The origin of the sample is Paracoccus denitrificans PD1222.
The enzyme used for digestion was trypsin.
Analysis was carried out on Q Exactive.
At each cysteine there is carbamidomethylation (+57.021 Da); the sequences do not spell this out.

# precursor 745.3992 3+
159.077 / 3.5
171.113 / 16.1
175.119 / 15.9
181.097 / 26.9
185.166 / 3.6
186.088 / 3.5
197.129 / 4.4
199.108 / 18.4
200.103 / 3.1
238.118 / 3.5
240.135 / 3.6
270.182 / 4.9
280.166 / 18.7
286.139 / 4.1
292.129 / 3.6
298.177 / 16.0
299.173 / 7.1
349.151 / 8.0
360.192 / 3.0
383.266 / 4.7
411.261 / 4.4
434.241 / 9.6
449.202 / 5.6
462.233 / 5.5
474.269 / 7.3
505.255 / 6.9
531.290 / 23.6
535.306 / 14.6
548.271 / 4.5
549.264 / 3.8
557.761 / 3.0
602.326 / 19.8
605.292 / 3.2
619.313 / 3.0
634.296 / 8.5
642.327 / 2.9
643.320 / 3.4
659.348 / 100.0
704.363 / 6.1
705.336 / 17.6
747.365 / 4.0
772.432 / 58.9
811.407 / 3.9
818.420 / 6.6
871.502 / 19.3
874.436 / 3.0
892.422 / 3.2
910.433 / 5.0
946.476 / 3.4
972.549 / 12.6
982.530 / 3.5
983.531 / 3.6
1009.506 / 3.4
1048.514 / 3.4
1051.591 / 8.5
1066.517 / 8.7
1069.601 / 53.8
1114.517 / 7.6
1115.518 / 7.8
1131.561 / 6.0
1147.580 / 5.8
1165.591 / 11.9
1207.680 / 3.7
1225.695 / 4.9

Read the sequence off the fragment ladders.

At charge 3+, a precursor m/z of 745.3992 gives a neutral mass of 2233.176 Da.

y ladder (C-terminus first), start = water + proton (19.018):
y1 175.119: +156.101 = R
y ion 474.269: +299.150 = a mass that would fit L/I + W
y ion 531.290: +57.021 = G
y ion 602.326: +71.036 = A
y ion 659.348: +57.022 = G
y ion 772.432: +113.084 = L/I
y ion 871.502: +99.070 = V
y ion 972.549: +101.047 = T
y ion 1069.601: +97.052 = P
y ion 1225.695: +156.094 = a mass that would fit R, or G + V
Last y ion to MH+: 1008.49 = an open gap

b series, N-terminal residue first, counted from a proton (1.007):
b ion 292.129: +291.122 = a mass that would fit Q + Y
b ion 349.151: +57.022 = G
b ion 462.233: +113.082 = L/I
b ion 747.365: +285.132 = a mass that would fit E + R, or V + W
b ion 910.433: +163.068 = Y
b ion 1009.506: +99.073 = V
b ion 1066.517: +57.011 = G
b ion 1165.591: +99.074 = V

These steps get as far as [291.122 Da]GL[285.132 Da]YVGVPTVLGAG[299.150 Da]R, leaving the gaps open. Any L could be I.

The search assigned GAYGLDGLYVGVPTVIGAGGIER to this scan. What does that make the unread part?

291.122 Da is GAY, whose residues add up to 291.122.
285.132 Da is DGL, whose residues add up to 285.132.
299.150 Da is GIE, whose residues add up to 299.148.
Total: 2233.174 Da calculated, 2233.176 Da from the precursor.

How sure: 0.99
Ion assignments: y7 659.348 | y8 772.432 | y11 1069.601 | internal-PT-H2O 181.097 | y5 531.290 | y6 602.326 | y9 871.502 | internal-VPT-H2O 280.166 | internal-PT 199.108 | internal-GL 171.113 | internal-VPT 298.177 | y1 175.119 | y11++ 535.306 | y10 972.549 | b12 1165.591 | a5 434.241 | b11 1066.517 | y11-H2O 1051.591 | b4 349.151 | y4 474.269 | internal-IGAG 299.173 | b12-H2O 1147.580 | internal-YGLD 449.202 | b5 462.233 | b9 910.433 | internal-VIG 270.182 | y13 1225.695 | internal-PTVI 411.261 | internal-VP 197.129 | internal-GLD 286.139 | b8 747.365 | y13-H2O 1207.680 | b3 292.129 | internal-GAG 186.088 | b10 1009.506 | b11-H2O 1048.514 | b9-H2O 892.422 | y7-NH3 642.327
Probably co-isolated: SAARPVNDSSEVAQVGTISANGESFIGQQIAEAMQR [z=5] - b2 159.077 | y4 505.255 | y5 634.296 | y6 705.336 | b8 811.407 | y7 818.420 | y8 946.476 | b11 1114.517 | y10 1131.561